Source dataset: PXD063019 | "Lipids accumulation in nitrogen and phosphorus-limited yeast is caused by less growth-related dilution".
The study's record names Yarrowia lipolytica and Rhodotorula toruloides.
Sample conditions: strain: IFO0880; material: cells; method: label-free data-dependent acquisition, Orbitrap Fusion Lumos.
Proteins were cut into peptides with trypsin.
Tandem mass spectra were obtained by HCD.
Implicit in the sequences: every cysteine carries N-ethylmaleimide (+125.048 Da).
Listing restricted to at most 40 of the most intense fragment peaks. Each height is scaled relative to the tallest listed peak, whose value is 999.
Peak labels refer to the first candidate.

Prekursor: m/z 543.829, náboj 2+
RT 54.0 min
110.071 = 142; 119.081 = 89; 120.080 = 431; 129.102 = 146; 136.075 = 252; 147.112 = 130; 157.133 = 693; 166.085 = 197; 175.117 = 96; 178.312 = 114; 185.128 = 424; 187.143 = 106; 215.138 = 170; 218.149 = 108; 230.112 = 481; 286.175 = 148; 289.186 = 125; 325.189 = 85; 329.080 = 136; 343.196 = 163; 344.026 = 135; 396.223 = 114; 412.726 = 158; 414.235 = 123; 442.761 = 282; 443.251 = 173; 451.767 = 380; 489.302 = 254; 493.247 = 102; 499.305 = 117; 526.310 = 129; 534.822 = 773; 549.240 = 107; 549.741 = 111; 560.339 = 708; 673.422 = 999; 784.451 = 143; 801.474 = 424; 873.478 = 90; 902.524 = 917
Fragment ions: {"147.112": "y(1)", "218.149": "y(2)", "289.186": "y(3)", "489.302": "y(5)", "560.339": "y(6)", "673.422": "y(7)", "801.474": "y(8)", "902.524": "y(9)", "451.767": "y(9)^2+", "185.128": "b(2)", "286.175": "b(3)", "414.235": "b(4)", "129.102": "y(1)-H2O", "784.451": "y(8)-NH3", "442.761": "y(9)-H2O^2+", "443.251": "y(9)-NH3^2+", "499.305": "y(10)-H2O^2+", "396.223": "b(4)-H2O", "157.133": "a(2)", "534.822": "precursor-H2O^2+", "187.143": "int(LT-CO)", "215.138": "int(LT)", "230.112": "int(TQ)", "343.196": "int(LTQ)"}
Best hit: ALTQLASIAAK
Assignment confidence: 99%
Close rivals: none
Calculated monoisotopic mass: 1085.6445 Da
Intensity explained: 77%
Bond coverage: 8 of 10
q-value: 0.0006
Specificity: one end was not made by the enzyme
Residues whose order the peaks leave open: A1-L2, S7-I8